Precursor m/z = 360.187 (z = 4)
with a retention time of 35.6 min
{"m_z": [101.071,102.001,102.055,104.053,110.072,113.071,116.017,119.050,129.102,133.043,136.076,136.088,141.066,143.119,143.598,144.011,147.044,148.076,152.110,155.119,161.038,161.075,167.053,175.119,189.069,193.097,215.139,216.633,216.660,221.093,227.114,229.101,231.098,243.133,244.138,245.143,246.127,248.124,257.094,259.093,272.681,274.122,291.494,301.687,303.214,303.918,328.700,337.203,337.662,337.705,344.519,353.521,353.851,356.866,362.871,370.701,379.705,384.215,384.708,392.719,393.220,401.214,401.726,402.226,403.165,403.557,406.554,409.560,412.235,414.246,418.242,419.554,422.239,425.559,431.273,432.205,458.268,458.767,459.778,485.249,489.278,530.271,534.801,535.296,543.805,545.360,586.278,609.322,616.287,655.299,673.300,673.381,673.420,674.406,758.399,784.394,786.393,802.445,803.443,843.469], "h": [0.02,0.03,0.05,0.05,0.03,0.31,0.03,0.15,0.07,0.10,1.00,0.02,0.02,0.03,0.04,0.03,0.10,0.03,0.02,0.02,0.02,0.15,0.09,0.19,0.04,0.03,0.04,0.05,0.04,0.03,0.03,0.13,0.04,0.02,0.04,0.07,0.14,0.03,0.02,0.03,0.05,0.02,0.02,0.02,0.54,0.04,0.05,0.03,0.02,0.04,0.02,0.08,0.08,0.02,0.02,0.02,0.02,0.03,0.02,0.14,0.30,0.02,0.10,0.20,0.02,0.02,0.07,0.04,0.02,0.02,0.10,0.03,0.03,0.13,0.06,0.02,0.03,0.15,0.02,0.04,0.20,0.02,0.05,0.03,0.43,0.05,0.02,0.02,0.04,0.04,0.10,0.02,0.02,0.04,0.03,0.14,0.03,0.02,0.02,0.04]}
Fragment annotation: y_1 = 175.119, y_2 = 303.214, y_2++ = 152.110, y_3 = 418.242, y_4 = 489.278, y_4++ = 245.143, y_5++ = 301.687, y_8 = 843.469, y_8++ = 422.239, y_10++ = 543.805, y_10+++ = 362.871, y_11++ = 609.322, y_11+++ = 406.554, y_12+++ = 425.559, b_2 = 221.093, y_2-NH3++ = 143.598, y_3-NH3 = 401.214, y_10-H2O++ = 534.801, y_10-NH3++ = 535.296, a_2 = 193.097, internal GM-CO = 161.075, internal GM = 189.069, internal SR = 244.138, internal GMSR = 432.205, immonium M = 104.053, immonium Y = 136.076
Peptide call: YGMSRPGSIADKR 99%
Molecular formula: C60H100N20O19S | Calculated monoisotopic mass: 1436.7194 Da | Share of listed intensity explained: 45% | Bond coverage: 9 of 12 | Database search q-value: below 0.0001 | Protein: Large ribosomal subunit protein uL24m (Mrpl24, Q9CQ06) | Position in protein: 21-33 | Taxon: Mus musculus | Stretches of unproven order: S4-R5, P6-S8

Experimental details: Biological source: Mus musculus. Sample conditions: genotype: wild type; health: healthy. For digestion, trypsin was used. Data were collected with HCD fragmentation on Q Exactive HF-X.